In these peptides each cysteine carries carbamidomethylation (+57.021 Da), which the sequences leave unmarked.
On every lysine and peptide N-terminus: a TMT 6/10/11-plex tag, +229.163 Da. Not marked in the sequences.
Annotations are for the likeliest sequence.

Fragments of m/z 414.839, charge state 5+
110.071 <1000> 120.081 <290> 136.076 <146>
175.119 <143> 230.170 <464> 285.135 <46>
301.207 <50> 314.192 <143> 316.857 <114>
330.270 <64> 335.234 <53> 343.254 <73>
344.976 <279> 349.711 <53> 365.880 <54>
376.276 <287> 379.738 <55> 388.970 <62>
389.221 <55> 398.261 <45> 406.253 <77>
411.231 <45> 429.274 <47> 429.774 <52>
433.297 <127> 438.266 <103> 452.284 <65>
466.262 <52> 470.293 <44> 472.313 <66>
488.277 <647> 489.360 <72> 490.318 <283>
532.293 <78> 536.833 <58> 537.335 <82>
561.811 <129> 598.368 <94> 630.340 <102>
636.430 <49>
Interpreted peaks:
ion	m/z
y1+ +K	376.276
y2+ +G	433.297
y3+ +G	490.318
y4++ +H	314.192
y5++ +A	349.711
y6++ +L	406.253
y7+++ +H	316.857
y8+++ +F	365.880
b6++	488.277
b7++ +F	561.811
b8++ +H	630.340
b2-NH3+	470.293
FH internal	285.135
imm. H	110.071
imm. F	120.081
imm. Y	136.076
intact tag	230.170
Proposed sequence: RTPLYDFHLAHGGK
Assignment confidence: almost certain, 99%
Alternative assignments: none in contention
Mods: only the fixed ones
Elemental formula: C90[13C]8H150N24[15N]2O23
Cleavages seen: 8 of 13
Source protein: Aminomethyltransferase, mitochondrial (Amt, Q8CFA2)
Protein's organism: Mus musculus
Observed mass: 2069.159 Da

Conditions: Organism: Mus musculus. Tissue-resolved proteome and N-glycoproteome atlas of adult male and female C57BL/6N mice across many tissues. Each tissue was analysed as a TMT 11-plex set of five males and five females plus a pooled reference. Conditions of this sample: strain: C57BL/6N; sex: male and female mixed in TMT set. Proteolytic enzyme: trypsin. Fragmentation: HCD; instrument: Orbitrap Exploris 240.